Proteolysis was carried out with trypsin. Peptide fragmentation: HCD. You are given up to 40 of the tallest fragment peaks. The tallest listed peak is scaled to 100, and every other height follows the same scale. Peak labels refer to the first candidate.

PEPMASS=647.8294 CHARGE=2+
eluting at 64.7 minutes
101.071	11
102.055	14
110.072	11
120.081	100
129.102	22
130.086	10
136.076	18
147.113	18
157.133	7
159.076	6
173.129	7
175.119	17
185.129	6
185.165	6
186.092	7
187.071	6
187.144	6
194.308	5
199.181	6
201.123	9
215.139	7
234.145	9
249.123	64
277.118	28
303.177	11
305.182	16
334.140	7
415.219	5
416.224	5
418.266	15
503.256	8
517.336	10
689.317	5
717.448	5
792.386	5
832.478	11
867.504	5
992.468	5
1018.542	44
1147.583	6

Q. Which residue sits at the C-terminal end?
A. Lysine, i.e. K.

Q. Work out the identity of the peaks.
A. 102.055 is imm(E), 120.081 is imm(F), 129.102 is y1-H2O, 130.086 is y1-NH3, 147.113 is y1, 157.133 is internal-IA-CO, 159.076 is internal-AS, 173.129 is internal-TV-CO, 185.129 is internal-IA, 187.071 is internal-Q[Deamidated]G, 201.123 is internal-TV, 234.145 is y2, 249.123 is a2, 277.118 is b2, 305.182 is y3, 334.140 is b3, 415.219 is internal-DTVV, 418.266 is y4, 517.336 is y5, 717.448 is y7, 832.478 is y8, 1018.542 is y10, 1147.583 is y11

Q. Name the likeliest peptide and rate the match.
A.
1) FQ[Deamidated]GEDTVVIASK - 99%